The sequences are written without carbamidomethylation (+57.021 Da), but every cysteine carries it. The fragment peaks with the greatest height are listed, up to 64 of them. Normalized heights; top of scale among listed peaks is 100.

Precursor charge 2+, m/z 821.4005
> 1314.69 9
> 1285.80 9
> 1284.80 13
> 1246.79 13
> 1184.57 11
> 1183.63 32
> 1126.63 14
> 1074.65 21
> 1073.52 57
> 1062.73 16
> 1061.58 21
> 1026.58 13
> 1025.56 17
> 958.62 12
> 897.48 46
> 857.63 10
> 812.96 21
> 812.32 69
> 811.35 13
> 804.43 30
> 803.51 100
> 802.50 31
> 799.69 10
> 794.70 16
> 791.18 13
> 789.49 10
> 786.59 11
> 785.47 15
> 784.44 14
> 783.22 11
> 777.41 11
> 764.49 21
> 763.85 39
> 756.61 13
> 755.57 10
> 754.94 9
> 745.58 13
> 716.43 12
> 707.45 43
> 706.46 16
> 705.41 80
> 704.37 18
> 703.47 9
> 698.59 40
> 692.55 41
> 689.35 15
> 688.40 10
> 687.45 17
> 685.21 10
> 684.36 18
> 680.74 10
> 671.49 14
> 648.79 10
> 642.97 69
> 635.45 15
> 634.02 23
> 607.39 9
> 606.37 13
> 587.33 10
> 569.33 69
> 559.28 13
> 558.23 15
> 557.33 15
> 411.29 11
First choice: DIETGTKNVDGTTYK 99%
Mods: none
Theoretical neutral mass: 1640.7893 Da
Precursor mass error: -1.8 ppm
Explained intensity: 41%
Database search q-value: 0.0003
Source protein: Uncharacterized protein YkzF (ykzF, O31697)
Neutral mass: 1640.786 Da
Peptide ends: one end was not made by the enzyme
What each peak is: 411.29 = y3 | 569.33 = y5 | 642.97 = y12++ | 684.36 = y6 | 685.21 = y6 isotope | 707.45 = y13++ | 763.85 = y14++ | 812.32 = precursor-H2O++ | 897.48 = y8 | 958.62 = b9 | 1025.56 = y9 | 1026.58 = y9 isotope | 1073.52 = b10 | 1074.65 = b10 isotope | 1126.63 = y10 | 1183.63 = y11 | 1184.57 = y11 isotope | 1284.80 = y12 | 1285.80 = y12 isotope | 1314.69 = b13-H2O

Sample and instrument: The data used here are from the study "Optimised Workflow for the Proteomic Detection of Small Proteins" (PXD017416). The biological source of the sample is Bacillus subtilis subsp. subtilis str. 168. Experimental condition: strain: 168 trp+; material: cells (intracellular proteins); extract: Arg-C digest; method: LTQ Orbitrap Elite, CID. Fragmentation used: CID. The fragment scans are low resolution (about ±0.5 m/z).